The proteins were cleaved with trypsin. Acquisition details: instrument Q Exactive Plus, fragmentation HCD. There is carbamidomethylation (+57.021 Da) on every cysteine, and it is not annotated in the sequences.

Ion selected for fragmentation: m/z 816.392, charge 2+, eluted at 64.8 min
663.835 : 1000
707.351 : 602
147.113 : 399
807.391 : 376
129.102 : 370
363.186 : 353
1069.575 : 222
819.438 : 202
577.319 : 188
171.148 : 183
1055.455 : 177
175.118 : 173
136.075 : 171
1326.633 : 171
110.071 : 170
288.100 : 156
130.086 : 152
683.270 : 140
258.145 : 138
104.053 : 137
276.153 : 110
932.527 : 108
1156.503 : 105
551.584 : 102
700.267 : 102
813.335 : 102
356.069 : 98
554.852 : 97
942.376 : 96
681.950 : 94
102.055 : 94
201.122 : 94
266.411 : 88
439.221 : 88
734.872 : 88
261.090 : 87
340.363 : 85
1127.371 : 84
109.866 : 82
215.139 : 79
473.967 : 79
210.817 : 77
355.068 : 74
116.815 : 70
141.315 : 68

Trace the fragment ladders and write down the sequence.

Given a precursor m/z of 816.392 and a charge of 2+, the neutral mass equals 1630.769 Da.

In the y series, reading runs from the C-terminus and begins at water plus a proton (19.018):
y1 147.113: +128.095 = K
y2 276.153: +129.040 = E
y3 363.186: +87.033 = S
y5 577.319: +214.133 = possibly L/I + T
y7 819.438: +242.119 = possibly E + L/I, or K + N, or N + Q
y8 932.527: +113.089 = L/I
y9 1069.575: +137.048 = H
Whole peptide (MH+) minus the last y ion: 562.20 = an unassigned stretch

b ladder, read from the N-terminal end, beginning with a proton (1.007):
b? 813.335: +812.328 = an unassigned stretch
b? 942.376: +129.041 = E
b? 1055.455: +113.079 = L/I
b? 1156.503: +101.048 = T

Given the precursor mass, the b ion at 1156.503 and the y ion at 363.186 break bonds that are 113.10 apart: L/I

The steps fix [gap 562.20]HLELTLSEK, where a mass stands for residues that they leave open. Read L as L or I.

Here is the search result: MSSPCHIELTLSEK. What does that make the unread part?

562.20 Da is MSSPC(cam), whose residues add up to 562.188.
Whole peptide: calculated 1630.769 Da, measured 1630.769.

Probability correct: 99%
Ions assigned: y11++ = 663.835, y12++ = 707.351, y1 = 147.113, parent-H2O++ = 807.391, y1-H2O = 129.102, y3 = 363.186, y9 = 1069.575, y7 = 819.438, y5 = 577.319, b9 = 1055.455, H immonium = 110.071, b3-H2O = 288.100, y1-NH3 = 130.086, y2-H2O = 258.145, M immonium = 104.053, y2 = 276.153, y8 = 932.527, b10 = 1156.503, b7 = 813.335, b8 = 942.376, E immonium = 102.055, internal-LS = 201.122, internal-LT = 215.139